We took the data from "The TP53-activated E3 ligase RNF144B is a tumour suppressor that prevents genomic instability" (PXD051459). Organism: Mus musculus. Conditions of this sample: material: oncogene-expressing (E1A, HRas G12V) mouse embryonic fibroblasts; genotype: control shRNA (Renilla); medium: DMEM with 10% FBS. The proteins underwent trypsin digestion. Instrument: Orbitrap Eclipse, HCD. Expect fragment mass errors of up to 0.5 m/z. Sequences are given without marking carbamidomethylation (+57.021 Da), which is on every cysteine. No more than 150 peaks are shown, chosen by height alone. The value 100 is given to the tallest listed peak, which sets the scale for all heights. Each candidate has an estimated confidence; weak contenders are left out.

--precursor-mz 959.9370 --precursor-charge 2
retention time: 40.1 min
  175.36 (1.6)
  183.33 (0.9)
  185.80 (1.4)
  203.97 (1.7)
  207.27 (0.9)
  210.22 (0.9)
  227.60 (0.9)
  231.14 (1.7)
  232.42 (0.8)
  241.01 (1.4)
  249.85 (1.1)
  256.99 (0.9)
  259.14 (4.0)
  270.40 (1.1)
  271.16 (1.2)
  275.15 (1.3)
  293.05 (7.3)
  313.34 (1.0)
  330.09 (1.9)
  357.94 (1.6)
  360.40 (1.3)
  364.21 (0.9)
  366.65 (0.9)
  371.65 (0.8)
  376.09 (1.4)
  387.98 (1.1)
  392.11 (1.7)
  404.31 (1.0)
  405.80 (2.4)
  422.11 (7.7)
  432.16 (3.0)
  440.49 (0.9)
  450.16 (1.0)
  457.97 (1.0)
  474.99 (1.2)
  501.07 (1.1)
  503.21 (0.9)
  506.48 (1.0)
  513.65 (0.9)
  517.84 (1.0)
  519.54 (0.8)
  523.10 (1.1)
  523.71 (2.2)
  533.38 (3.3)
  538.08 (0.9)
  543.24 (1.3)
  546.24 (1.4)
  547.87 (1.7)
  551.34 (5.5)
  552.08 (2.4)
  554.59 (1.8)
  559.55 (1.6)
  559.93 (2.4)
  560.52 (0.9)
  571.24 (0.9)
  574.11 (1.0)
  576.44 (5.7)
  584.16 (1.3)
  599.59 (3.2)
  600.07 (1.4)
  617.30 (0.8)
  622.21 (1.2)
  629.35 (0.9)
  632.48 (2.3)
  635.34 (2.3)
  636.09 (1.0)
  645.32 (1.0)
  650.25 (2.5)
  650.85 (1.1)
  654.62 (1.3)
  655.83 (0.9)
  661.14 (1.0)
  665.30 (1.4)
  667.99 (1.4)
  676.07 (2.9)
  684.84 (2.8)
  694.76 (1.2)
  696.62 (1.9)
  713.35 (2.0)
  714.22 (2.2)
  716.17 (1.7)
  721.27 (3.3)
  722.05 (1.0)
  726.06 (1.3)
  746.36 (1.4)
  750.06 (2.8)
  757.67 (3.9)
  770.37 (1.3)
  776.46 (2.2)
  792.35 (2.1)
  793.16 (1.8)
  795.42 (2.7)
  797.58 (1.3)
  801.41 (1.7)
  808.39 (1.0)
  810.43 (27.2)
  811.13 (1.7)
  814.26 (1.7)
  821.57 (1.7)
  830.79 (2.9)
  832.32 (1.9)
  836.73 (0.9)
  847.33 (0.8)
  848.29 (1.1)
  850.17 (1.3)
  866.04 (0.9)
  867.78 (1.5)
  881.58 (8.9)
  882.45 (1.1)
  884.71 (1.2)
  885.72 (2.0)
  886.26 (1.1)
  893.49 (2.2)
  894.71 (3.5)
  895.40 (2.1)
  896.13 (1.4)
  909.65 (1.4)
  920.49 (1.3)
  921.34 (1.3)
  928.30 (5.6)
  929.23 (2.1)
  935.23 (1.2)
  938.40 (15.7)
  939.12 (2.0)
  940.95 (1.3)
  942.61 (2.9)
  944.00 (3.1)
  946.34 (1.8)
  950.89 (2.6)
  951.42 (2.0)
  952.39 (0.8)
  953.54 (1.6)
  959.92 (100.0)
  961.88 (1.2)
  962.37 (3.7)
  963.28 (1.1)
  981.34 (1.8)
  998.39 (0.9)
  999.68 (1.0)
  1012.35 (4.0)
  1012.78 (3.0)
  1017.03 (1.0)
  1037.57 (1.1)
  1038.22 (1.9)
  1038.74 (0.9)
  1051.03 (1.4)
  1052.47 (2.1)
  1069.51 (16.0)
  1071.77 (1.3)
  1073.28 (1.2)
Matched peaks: 432.16: y4, 576.44: y6 +GS, 713.35: y7 +H, 810.43: y8 +P, 881.58: y9 +A, 938.40: y10 +G, 1069.51: y11 +M, 635.34: y13 2+ +AE, 684.84: y14 2+ +V, 259.14: b2 +EE, 422.11: b3 +Y, 551.34: b4 +E, 650.25: b5 +V, 721.27: b6 +A, 981.34: b8 +EM, 533.38: b4-H2O, 832.32: b7-H2O, 231.14: a2, 950.89: precursor-H2O 2+, 882.45: y9 M+1
Match: EEYEVAEMGAPHGSASVR
Estimated confidence: 99%
Formula: C80H123N23O30S; Precursor error: +3.5 ppm; Bonds covered: 12 of 17; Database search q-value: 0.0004; Source protein: Interferon-induced transmembrane protein 3 (Ifitm3, Q9CQW9); Protein's organism: Mus musculus; Neutral mass: 1917.859 Da